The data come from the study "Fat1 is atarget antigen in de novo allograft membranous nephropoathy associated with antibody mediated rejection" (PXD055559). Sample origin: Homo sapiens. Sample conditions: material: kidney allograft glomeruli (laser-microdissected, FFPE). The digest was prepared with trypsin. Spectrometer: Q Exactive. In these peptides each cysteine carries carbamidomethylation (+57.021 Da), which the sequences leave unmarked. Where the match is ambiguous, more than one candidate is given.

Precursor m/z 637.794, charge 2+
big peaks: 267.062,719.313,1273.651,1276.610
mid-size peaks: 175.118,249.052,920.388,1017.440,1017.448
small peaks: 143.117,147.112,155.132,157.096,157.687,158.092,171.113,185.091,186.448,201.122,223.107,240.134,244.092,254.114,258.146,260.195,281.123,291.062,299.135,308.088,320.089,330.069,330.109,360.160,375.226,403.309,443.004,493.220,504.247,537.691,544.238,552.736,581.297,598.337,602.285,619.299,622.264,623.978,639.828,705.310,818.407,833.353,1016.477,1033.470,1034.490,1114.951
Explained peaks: 175.118 y1, 493.220 y4, 622.264 y5, 719.313 y6, 360.160 y6^2, 833.353 y7, 920.388 y8, 1017.440 y9, 552.736 y10^2, 171.113 b2, 258.146 b3, 158.092 y1-17, 240.134 b3-18, 143.117 a2, 281.123 int(PSN-18), 299.135 int(PSN)
Top candidate: GLSPSNPEGCTR
Match probability: 0.99
PTMs: only the fixed ones
Molecular formula: C50H83N17O20S
Bonds covered: 8 of 11
Protein: Laminin subunit alpha-5 (LAMA5, O15230)
Protein positions: 764-775
Protein's organism: Homo sapiens
Cleavage: one end was not made by the enzyme
Order not shown by the fragments: G1-L2, G9-T11